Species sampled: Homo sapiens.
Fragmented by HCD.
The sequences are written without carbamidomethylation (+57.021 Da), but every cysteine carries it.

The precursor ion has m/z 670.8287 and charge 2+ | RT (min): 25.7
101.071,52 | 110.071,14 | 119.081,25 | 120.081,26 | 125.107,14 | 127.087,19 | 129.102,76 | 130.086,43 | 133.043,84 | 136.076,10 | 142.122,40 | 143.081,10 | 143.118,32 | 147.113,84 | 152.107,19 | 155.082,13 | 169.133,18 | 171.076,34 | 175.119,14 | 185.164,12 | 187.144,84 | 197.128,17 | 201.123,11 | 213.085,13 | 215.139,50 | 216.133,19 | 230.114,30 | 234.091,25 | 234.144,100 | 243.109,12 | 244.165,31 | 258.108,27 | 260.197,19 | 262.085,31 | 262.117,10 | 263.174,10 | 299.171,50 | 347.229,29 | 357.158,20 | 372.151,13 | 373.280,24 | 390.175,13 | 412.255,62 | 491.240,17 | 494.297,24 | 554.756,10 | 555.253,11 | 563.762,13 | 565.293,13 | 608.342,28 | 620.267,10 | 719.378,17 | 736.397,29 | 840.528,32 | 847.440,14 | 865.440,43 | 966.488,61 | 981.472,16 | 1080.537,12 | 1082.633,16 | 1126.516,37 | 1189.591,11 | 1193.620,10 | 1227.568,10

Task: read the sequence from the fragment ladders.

Precursor: m/z 670.8287; charge: 2+; neutral mass: 1339.643 Da.

From the C-terminus, the y series, with water plus one proton (19.018) as its origin:
y1 147.113: +128.095 = K
y2 234.144: +87.031 = S
y3 347.229: +113.085 = L/I
y4 494.297: +147.068 = F
y5 608.342: +114.045 = N
y6 736.397: +128.055 = Q
y7 865.440: +129.043 = E
y8 966.488: +101.048 = T
y9 1126.516: +160.028 = C(+57.02)
y10 1227.568: +101.052 = T
Remaining mass between the last y ion and MH+: 113.08 = L/I

Peptide match LTCTEQNFISK; calc. mass 1339.644 Da. Caveat: nothing in these steps tells L from I.

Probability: 99%
Marked peaks: [(147.113, "y(1)"), (234.144, "y(2)"), (347.229, "y(3)"), (494.297, "y(4)"), (608.342, "y(5)"), (736.397, "y(6)"), (865.440, "y(7)"), (966.488, "y(8)"), (1126.516, "y(9)"), (563.762, "y(9)++"), (1227.568, "y(10)"), (215.139, "b(2)"), (129.102, "y(1)-H2O"), (130.086, "y(1)-NH3"), (216.133, "y(2)-H2O"), (719.378, "y(6)-NH3"), (554.756, "y(9)-H2O++"), (555.253, "y(9)-NH3++"), (197.128, "b(2)-H2O"), (357.158, "b(3)-H2O"), (187.144, "a(2)"), (201.123, "IS internal"), (230.114, "EQ-CO internal"), (234.091, "TC-CO internal"), (243.109, "QN internal"), (258.108, "EQ internal"), (262.085, "TC internal"), (262.117, "NF internal"), (372.151, "EQN internal"), (390.175, "QNF internal"), (101.071, "imm Q"), (120.081, "imm F"), (133.043, "imm C(cam)")]